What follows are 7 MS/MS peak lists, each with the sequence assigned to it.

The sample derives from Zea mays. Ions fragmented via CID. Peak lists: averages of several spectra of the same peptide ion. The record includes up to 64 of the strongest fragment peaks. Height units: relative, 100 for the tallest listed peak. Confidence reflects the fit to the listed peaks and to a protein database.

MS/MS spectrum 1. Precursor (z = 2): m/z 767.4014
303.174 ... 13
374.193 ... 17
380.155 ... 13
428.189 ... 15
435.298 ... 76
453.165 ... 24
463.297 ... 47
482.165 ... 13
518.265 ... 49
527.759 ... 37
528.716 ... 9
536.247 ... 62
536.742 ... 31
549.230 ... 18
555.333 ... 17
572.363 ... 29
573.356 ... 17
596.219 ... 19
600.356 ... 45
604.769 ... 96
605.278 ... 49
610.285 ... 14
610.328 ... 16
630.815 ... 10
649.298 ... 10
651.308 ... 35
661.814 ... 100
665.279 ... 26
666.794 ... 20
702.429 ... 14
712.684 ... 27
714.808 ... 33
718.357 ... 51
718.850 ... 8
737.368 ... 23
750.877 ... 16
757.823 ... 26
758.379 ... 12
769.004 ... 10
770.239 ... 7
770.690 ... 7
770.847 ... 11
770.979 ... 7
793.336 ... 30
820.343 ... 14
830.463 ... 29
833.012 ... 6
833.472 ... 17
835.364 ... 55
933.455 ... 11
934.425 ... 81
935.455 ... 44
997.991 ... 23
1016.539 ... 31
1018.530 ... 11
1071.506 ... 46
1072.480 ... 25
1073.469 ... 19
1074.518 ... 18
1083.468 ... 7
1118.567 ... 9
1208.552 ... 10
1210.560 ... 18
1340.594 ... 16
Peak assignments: 303.174 [y2]; 518.265 [y5]; 835.364 [y8]; 934.425 [y9]; 1071.506 [y10]; 536.247 [y10++]; 1208.552 [y11]; 604.769 [y11++]; 463.297 [b4]; 600.356 [b5]; 830.463 [b7]; 1016.539 [b9]; 435.298 [a4]; 572.363 [a5]; 758.379 [precursor-H2O++]; 374.193 [HHV internal]; 536.742 [y10++ isotope]; 605.278 [y11++ isotope]
Putative peptide: VLLHHVMGETGGQR - 0.99

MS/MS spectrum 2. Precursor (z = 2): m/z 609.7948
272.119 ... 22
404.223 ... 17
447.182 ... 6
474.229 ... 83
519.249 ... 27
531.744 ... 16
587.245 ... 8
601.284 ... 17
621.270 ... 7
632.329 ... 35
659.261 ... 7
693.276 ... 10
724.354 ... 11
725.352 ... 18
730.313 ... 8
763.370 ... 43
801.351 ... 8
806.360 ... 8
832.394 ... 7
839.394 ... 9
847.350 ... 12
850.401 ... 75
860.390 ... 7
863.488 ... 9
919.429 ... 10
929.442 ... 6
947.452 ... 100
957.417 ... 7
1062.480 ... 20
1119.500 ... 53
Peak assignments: 404.223 [y3]; 519.249 [y4]; 632.329 [y5]; 763.370 [y6]; 850.401 [y7]; 947.452 [y8]; 474.229 [y8++]; 1062.480 [y9]; 531.744 [y9++]; 1119.500 [y10]; 272.119 [b3]; 587.245 [b6]; 832.394 [y7-H2O]; 929.442 [y8-H2O]; 447.182 [SMID internal]; 730.313 [PSMIDW internal]
Putative peptide: VGDPSMIDWAK - 0.99

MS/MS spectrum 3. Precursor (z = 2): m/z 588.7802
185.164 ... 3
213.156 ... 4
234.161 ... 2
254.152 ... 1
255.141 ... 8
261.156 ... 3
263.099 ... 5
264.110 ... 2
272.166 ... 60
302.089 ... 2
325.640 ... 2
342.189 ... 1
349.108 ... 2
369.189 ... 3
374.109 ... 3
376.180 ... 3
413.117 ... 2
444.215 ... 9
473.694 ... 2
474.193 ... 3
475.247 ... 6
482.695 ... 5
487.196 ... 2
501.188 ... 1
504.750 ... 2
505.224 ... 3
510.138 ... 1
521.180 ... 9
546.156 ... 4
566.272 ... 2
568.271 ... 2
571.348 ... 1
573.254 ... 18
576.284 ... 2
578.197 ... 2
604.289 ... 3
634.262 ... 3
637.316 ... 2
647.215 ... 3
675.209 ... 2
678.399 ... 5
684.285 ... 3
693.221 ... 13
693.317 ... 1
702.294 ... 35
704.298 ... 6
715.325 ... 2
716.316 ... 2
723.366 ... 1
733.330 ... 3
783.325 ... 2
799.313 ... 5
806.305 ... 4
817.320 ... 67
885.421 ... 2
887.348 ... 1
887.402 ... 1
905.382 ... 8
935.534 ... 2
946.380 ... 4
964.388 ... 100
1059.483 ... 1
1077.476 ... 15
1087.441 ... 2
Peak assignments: 272.166 [y2]; 444.215 [y4]; 573.254 [y5]; 702.294 [y6]; 817.320 [y7]; 964.388 [y8]; 482.695 [y8++]; 1077.476 [y9]; 213.156 [b2]; 475.247 [b4]; 604.289 [b5]; 733.330 [b6]; 905.382 [b8]; 255.141 [y2-NH3]; 369.189 [y3-H2O]; 684.285 [y6-H2O]; 799.313 [y7-H2O]; 946.380 [y8-H2O]; 473.694 [y8-H2O++]; 715.325 [b6-H2O]; 185.164 [a2]; 261.156 [LF internal]; 263.099 [FD internal]; 302.089 [EGD internal]; 374.109 [DEE internal]; 376.180 [LFD internal]; 505.224 [LFDE internal]; 521.180 [FDEE internal]; 716.316 [b6-H2O isotope]
Putative peptide: VLFDEEGDPR - 0.99

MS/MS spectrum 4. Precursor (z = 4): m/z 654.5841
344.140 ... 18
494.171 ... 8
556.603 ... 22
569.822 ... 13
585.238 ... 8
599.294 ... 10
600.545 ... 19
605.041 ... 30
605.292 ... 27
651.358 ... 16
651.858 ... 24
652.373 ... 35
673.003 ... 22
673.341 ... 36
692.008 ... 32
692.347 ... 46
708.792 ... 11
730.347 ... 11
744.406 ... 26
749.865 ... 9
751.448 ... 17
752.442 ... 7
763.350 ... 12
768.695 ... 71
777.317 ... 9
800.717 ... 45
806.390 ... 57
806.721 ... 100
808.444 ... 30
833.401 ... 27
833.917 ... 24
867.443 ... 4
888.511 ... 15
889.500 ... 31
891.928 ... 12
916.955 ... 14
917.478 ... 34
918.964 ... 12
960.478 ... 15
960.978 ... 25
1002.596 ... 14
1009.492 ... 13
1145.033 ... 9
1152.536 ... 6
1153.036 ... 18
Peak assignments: 652.373 [y6]; 751.448 [y7]; 888.511 [y8]; 569.822 [y10++]; 651.358 [y11++]; 744.406 [y13++]; 808.444 [y14++]; 916.955 [y16++]; 960.478 [y17++]; 673.003 [y18+++]; 692.008 [y19+++]; 730.347 [y20+++]; 1152.536 [y21++]; 768.695 [y21+++]; 806.390 [y22+++]; 605.041 [y22++++]; 599.294 [b6]; 344.140 [IN[Deamidated]D internal]; 605.292 [y22++++ isotope]; 651.858 [y11++ isotope]; 673.341 [y18+++ isotope]; 692.347 [y19+++ isotope]; 752.442 [y7 isotope]; 806.721 [y22+++ isotope]; 960.978 [y17++ isotope]
Putative peptide: VVIN[Deamidated]DGPSGC[Carbamidomethyl]QSVYHIHVHLLGGR - 0.95

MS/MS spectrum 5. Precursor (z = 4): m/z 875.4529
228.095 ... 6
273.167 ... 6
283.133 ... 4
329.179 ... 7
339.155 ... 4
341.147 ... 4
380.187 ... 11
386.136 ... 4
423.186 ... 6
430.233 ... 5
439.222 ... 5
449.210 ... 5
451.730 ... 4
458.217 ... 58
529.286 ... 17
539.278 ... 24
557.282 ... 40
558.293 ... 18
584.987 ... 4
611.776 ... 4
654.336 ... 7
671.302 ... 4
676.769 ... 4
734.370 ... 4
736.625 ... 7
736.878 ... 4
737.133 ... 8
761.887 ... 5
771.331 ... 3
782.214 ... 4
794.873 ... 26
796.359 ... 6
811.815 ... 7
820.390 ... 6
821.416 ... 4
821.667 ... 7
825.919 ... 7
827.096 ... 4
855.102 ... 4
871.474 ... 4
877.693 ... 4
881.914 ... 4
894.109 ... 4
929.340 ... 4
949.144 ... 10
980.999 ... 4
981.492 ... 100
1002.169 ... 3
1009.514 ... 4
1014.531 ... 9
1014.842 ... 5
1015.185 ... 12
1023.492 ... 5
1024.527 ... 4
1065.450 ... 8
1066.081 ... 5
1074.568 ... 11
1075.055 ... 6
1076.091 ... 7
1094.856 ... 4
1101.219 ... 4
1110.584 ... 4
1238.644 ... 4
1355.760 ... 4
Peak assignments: 430.233 [y7++]; 1074.568 [y20++]; 1238.644 [y23++]; 855.102 [y24+++]; 949.144 [y27+++]; 981.492 [y28+++]; 1014.531 [y29+++]; 329.179 [b3]; 458.217 [b4]; 557.282 [b5]; 654.336 [b6]; 1023.492 [b10]; 1066.081 [y20-NH3++]; 539.278 [b5-H2O]; 734.370 [b7-NH3]; 529.286 [a5]; 283.133 [PAN internal]; 380.187 [PPAN internal]; 558.293 [b5 isotope]; 1075.055 [y20++ isotope]
Putative peptide: TVQEVPPANSPC[Carbamidomethyl]AASEAAVHKPVISVNIEQEVK - 0.90

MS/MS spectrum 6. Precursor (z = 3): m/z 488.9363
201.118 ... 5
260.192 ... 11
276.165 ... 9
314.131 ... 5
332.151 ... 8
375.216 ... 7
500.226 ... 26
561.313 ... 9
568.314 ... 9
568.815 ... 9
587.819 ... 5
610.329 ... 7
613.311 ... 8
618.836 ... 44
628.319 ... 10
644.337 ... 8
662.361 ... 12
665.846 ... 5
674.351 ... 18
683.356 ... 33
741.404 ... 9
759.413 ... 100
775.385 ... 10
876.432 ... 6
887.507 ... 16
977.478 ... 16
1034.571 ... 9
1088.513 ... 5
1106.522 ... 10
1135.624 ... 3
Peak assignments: 260.192 [y2]; 375.216 [y3]; 561.313 [y5]; 662.361 [y6]; 759.413 [y7]; 887.507 [y8]; 1034.571 [y9]; 1135.624 [y10]; 568.314 [y10++]; 618.836 [y11++]; 683.356 [y12++]; 741.404 [y7-H2O]; 610.329 [y11-NH3++]; 674.351 [y12-H2O++]; 201.118 [a2]; 276.165 [FK internal]; 500.226 [PTSVD internal]; 613.311 [PTSVDI internal]; 568.815 [y10++ isotope]
Putative peptide: VETTFKPTSVDIK - 0.99

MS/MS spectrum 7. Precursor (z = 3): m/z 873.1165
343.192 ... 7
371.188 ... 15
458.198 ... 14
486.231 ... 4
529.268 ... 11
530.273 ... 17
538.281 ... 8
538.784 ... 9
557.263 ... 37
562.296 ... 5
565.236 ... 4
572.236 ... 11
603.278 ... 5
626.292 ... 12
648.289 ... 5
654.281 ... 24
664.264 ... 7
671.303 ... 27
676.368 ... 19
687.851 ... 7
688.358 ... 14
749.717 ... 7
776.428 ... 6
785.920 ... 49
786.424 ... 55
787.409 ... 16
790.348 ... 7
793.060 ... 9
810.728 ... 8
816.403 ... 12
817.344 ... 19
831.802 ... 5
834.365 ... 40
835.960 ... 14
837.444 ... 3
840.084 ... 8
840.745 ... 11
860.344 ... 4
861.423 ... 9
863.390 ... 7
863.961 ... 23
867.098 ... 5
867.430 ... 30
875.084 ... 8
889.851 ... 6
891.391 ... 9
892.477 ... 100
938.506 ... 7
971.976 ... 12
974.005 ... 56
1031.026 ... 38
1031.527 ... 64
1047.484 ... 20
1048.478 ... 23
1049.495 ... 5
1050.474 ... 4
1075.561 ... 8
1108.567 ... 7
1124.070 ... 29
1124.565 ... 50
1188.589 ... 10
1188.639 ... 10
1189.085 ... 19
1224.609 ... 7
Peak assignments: 676.368 [y6]; 938.506 [y8]; 1075.561 [y9]; 538.281 [y9++]; 1188.639 [y10]; 687.851 [y11++]; 785.920 [y13++]; 863.961 [y15++]; 892.477 [y16++]; 974.005 [y17++]; 1031.026 [y18++]; 1124.070 [y19++]; 1188.589 [y20++]; 816.403 [y21+++]; 840.084 [y22+++]; 371.188 [b4]; 557.263 [b5]; 671.303 [b6]; 834.365 [b7]; 891.391 [b8]; 1047.484 [b10]; 562.296 [y5-NH3]; 529.268 [y9-H2O++]; 654.281 [b6-NH3]; 817.344 [b7-NH3]; 343.192 [a4]; 863.390 [a8]; 867.098 [precursor-H2O+++]; 867.430 [precursor-NH3+++]; 458.198 [AAEW internal]; 538.784 [y9++ isotope]; 786.424 [y13++ isotope]; 1031.527 [y18++ isotope]; 1048.478 [b10 isotope]; 1049.495 [b10 2nd isotope]; 1124.565 [y19++ isotope]; 1189.085 [y20++ isotope]
Putative peptide: VAAEWNYGGVPVWLHYVPGTVFR - 0.99